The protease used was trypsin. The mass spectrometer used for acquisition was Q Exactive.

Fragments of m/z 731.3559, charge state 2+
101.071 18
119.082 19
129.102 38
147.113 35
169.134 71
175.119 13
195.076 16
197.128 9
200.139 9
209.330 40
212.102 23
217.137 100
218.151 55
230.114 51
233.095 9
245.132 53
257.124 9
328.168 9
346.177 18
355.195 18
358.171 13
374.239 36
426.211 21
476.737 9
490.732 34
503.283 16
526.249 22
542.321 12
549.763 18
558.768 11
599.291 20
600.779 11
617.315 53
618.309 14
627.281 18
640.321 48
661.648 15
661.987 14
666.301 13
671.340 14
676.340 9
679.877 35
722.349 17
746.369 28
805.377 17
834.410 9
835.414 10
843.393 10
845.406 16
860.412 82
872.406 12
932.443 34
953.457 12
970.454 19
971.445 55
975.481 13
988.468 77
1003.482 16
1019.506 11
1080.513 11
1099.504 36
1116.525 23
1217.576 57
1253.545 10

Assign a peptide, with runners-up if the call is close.
LMTQQNENEGVAK, secure

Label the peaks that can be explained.
| m/z | ion |
|---|---|
| 147.113 | y1+ +K |
| 218.151 | y2+ +A |
| 374.239 | y4+ +GV |
| 503.283 | y5+ +E |
| 746.369 | y7+ +EN |
| 860.412 | y8+ +N |
| 988.468 | y9+ +Q |
| 1116.525 | y10+ +Q |
| 558.768 | y10++ |
| 1217.576 | y11+ +T |
| 245.132 | b2+ +LM |
| 346.177 | b3+ +T |
| 129.102 | y1-H2O+ |
| 200.139 | y2-H2O+ |
| 843.393 | y8-NH3+ |
| 970.454 | y9-H2O+ |
| 971.445 | y9-NH3+ |
| 1099.504 | y10-NH3+ |
| 549.763 | y10-H2O++ |
| 600.779 | y11-NH3++ |
| 666.301 | y12-NH3++ |
| 328.168 | b3-H2O+ |
| 217.137 | a2+ |
| 722.349 | prec-H2O++ |
| 212.102 | internal-TQ-H2O |
| 230.114 | internal-TQ |
| 233.095 | internal-MT |
| 257.124 | internal-QQ |
| 358.171 | internal-TQQ |
| 101.071 | imm. Q |

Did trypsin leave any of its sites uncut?
Missed cleavages: none.

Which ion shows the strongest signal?
Peak m/z 217.137 -> a2+: the first 2 residues (LM), charge 1+, minus CO.